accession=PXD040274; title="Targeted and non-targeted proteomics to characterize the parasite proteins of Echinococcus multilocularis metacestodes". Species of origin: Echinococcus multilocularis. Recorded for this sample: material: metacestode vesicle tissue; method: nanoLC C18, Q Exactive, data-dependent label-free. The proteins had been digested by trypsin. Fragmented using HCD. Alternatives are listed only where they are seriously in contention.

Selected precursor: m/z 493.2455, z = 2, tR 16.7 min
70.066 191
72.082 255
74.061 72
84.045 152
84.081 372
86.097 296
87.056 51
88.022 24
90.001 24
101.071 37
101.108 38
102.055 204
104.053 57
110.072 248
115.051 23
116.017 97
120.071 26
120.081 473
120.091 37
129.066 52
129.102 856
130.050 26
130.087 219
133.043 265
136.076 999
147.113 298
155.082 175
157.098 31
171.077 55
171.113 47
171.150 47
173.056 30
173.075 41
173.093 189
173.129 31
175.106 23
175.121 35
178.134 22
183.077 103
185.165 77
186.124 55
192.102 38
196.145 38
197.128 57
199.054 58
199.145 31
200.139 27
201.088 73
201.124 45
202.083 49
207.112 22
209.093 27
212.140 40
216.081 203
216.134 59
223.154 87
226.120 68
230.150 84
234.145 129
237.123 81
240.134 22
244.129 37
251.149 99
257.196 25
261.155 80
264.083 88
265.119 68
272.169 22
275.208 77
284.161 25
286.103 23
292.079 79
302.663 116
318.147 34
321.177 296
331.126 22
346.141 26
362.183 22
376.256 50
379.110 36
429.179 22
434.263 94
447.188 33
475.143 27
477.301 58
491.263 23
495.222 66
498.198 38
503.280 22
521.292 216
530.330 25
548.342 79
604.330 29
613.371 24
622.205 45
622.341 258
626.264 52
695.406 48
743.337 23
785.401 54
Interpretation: EAYTSISSK
Est. probability: 0.99
Other candidates: -
Modified residues: none; Formula: C42H68N10O17; Theoretical neutral mass: 984.4764 Da; Precursor mass error: +0.1 ppm; Backbone bonds with an ion: 7 of 8; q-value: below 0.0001; Protein: Annexin (EmuJ_000925300, A0A068YE52); Protein's organism: Echinococcus multilocularis; Precursor neutral mass: 984.476 Da
Ions assigned: 74.061: immonium T | 84.045: immonium E-H2O | 84.081: immonium K-NH3 | 86.097: immonium L/I | 101.108: immonium K | 102.055: a1 | 129.102: y1-H2O | 130.087: y1-NH3 | 136.076: immonium Y | 147.113: y1 | 173.093: a2 | 183.077: b2-H2O | 201.088: b2 | 216.134: y2-H2O | 234.145: y2 | 261.155: y5++ | 302.663: y6-H2O++ | 321.177: y3 | 346.141: b3-H2O | 434.263: y4 | 447.188: b4-H2O | 503.280: y5-H2O | 521.292: y5 | 604.330: y6-H2O | 622.341: y6 | 785.401: y7